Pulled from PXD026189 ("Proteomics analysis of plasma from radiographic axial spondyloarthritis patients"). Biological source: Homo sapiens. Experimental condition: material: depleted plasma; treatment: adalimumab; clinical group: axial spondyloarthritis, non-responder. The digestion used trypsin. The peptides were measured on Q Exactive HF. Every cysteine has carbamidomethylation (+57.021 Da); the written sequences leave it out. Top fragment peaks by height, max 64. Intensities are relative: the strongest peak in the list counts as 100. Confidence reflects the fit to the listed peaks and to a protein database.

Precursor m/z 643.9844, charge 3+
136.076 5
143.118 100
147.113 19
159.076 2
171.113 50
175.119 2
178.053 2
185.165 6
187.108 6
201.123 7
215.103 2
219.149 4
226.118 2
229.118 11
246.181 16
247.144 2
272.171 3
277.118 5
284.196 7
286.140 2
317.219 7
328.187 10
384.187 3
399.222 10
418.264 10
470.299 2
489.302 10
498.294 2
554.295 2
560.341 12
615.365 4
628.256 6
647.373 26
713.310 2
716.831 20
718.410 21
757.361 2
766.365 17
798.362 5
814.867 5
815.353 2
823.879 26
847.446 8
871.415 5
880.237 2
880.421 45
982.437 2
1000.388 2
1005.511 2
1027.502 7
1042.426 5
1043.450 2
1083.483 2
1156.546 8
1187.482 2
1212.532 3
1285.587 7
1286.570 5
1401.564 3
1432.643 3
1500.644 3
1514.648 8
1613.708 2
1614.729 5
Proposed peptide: AVLDVFEEGTEASAATAVK and a sodium ion in place of a proton (+21.982 Da), position not fixed by the fragments 0.90
Protein: Alpha-1-antichymotrypsin (SERPINA3, P01011); Protein positions: 361-379; Neutral mass: 1928.931 Da
Assignments: y1 (147.113), y2 (246.181), y3 (317.219), y4 (418.264), y5 (489.302), y6 (560.341), y7 (647.373), y8 (718.410), y9 (847.446), y11 (1005.511), y12 (1156.546), y13 (1285.587), y14 (1432.643), y14^2 (716.831), y15^2 (766.365), y16^2 (823.879), y17^2 (880.421), b2 (171.113), b3 (284.196), b4 (399.222), b5 (498.294), b9 (982.437), b10 (1083.483), b11 (1212.532), b16 (1613.708), y4-17^2 (201.123), y15-18^2 (757.361), y16-18^2 (814.867), y16-17^2 (815.353), y17-18^2 (871.415), a2 (143.118), a5 (470.299), internal GT (159.076), internal DV-28 (187.108), internal DV (215.103), internal VF-28 (219.149), internal LD (229.118), internal VF (247.144), internal FE (277.118), internal VLD (328.187)